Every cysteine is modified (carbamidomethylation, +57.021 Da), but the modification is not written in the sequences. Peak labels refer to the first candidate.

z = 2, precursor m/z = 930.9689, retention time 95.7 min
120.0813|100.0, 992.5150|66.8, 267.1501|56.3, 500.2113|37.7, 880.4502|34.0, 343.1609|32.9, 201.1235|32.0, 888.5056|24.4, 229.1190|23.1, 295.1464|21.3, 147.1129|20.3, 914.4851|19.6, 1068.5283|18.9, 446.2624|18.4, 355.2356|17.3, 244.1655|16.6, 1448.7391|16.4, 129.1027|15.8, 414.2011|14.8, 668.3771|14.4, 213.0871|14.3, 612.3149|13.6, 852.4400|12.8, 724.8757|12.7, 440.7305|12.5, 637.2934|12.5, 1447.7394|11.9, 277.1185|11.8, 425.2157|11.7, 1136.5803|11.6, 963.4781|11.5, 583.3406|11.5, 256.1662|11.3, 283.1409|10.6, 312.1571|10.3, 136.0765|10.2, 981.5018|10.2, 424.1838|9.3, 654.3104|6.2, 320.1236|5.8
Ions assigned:
- y1+ +K, 147.1129
- y4+ +WHL, 583.3406
- y7+ +GPD, 852.4400
- y10+ +GVQ, 1136.5803
- y13+ +PDV, 1447.7394
- b2+ +DI, 229.1190
- b3+ +N, 343.1609
- b4+ +A, 414.2011
- y1-H2O+, 129.1027
- y8-NH3+, 963.4781
- a2+, 201.1235
- int. VGV, 256.1662
- int. NAP, 283.1409
- int. PDV, 312.1571
- y13+ isotope, 1448.7391
Suggested sequence: DINAPDVGVQGPDWHLK (fairly confident, 90%)
Modifications: none
Elemental formula: C83H125N23O26
Calculated mass: 1859.9166 Da
Error: +3.6 ppm
Intensity explained: 30%
Backbone bonds with an ion: 7 of 16
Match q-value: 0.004
Protein: Neuroblast differentiation-associated protein AHNAK (AHNAK, Q09666)
Position in protein: 2621-2637
Taxon: Homo sapiens
Neutral mass: 1859.923 Da
Peptide ends: one end was not made by the enzyme

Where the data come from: The analysed material came from Homo sapiens. Sample details: material: brain tumor tissue; clinical group: meningioma. The protease used was trypsin. Setup: Q Exactive, HCD.